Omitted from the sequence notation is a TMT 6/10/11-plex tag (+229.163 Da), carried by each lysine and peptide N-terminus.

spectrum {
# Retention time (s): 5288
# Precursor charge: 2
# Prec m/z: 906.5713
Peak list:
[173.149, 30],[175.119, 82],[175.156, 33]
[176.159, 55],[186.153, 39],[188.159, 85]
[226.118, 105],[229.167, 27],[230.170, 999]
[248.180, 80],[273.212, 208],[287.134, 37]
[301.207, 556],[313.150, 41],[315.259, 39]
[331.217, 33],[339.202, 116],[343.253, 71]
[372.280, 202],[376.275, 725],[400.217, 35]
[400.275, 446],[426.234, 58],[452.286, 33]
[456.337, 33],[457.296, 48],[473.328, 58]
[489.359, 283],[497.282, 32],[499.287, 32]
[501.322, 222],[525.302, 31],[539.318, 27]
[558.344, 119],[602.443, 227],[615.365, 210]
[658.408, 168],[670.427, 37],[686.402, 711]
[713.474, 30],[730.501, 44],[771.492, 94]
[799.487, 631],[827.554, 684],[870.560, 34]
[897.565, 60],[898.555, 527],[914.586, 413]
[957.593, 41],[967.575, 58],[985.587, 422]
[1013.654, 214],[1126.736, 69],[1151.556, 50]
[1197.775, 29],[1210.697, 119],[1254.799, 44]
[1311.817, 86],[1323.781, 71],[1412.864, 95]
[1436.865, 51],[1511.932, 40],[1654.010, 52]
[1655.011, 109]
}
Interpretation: AVTGGAIVSPQLIK, probability 99%
Mods: only the fixed ones | Elemental formula: C77[13C]8H148N18[15N]2O22 | Calculated monoisotopic mass: 1811.1286 Da | Error: -0.3 ppm | Backbone bonds with an ion: 13 of 13 | Protein's organism: Drosophila melanogaster | Observed mass: 1811.128 Da
Fragment annotation: internal PQ 226.12; whole tag 230.17; a1 273.21; internal TGGA 287.13; b1 301.21; internal SPQ 313.15; internal PQL 339.20; a2 372.28; y1 376.28; b2 400.28; internal SPQL 426.23; internal PQLI 452.29; a3 473.33; y2 489.36; b3 501.32; b4 558.34; y3 602.44; b5 615.37; a6 658.41; b6 686.40; y4-NH3 713.47; y4 730.50; a7 771.49; b7 799.49; y5 827.55; a8 870.56; parent-H2O++ 897.57; b8 898.56; y6 914.59; a9 957.59; b9-H2O 967.58; b9 985.59; y7 1013.65; y8 1126.74; y9 1197.78; b11 1210.70; y10 1254.80; y11 1311.82; b12 1323.78; y12 1412.86; b13 1436.87; y13 1511.93

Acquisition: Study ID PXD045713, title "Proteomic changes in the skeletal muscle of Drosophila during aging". organism=Drosophila melanogaster. Conditions of this sample: run type: fraction series; strain: w1118; material: thorax (skeletal muscle), male; mixed conditions: age 1 week and 8 weeks; fraction: 6. enzyme=trypsin. The measurements used Orbitrap Fusion as the mass spectrometer and HCD for fragmentation.